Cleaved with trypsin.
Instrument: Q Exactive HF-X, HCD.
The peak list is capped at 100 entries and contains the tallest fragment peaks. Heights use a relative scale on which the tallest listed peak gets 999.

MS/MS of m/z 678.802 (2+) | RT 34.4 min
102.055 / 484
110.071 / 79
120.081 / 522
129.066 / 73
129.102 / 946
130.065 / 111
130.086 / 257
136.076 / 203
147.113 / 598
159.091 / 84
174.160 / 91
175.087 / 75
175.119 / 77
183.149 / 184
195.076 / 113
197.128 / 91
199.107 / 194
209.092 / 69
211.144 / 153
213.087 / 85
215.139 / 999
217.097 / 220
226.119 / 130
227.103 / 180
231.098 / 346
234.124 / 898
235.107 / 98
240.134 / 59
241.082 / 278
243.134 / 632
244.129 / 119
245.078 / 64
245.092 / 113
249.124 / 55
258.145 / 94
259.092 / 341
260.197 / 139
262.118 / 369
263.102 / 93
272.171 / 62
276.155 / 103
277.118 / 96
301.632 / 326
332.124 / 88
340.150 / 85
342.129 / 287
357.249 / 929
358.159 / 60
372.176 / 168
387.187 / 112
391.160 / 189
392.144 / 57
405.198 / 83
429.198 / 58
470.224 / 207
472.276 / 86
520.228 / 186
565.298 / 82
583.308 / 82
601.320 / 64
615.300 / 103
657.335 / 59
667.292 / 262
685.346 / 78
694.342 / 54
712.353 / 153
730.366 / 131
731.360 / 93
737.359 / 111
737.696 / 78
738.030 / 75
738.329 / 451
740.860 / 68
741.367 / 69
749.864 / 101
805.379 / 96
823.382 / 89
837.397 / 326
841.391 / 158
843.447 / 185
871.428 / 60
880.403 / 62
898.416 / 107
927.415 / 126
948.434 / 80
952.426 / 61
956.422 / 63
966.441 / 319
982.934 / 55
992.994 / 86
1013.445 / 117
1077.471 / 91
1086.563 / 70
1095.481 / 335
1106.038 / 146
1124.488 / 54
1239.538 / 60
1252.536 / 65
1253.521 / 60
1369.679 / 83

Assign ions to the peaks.
102.055 → immonium E
120.081 → immonium F
129.102 → y_1-H2O
130.086 → y_1-NH3
147.113 → y_1
234.124 → a_2
245.092 → b_2-NH3
258.145 → y_2-H2O
262.118 → b_2
276.155 → y_2
340.150 → int(EEV-H2O)
358.159 → int(EEV)
387.187 → y_3-H2O
391.160 → b_3
392.144 → int(FDE)
405.198 → y_3
429.198 → int(EEVA)
520.228 → y_4
667.292 → y_5
738.329 → y_6
837.397 → y_7
948.434 → y_8-H2O
966.441 → y_8
1077.471 → y_9-H2O
1095.481 → y_9

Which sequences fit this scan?
NFEEVAFDEEK
Assignment confidence: very high
Competing matches: none

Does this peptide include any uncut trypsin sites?
It has none.

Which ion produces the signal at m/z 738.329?
The m/z 738.329 peak is y_6, meaning the last 6 residues (AFDEEK), charge 1+.

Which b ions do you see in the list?
b2 and b3.

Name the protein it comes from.
Protein disulfide-isomerase (p4hb.S, Q7SY98), residues 376 to 386.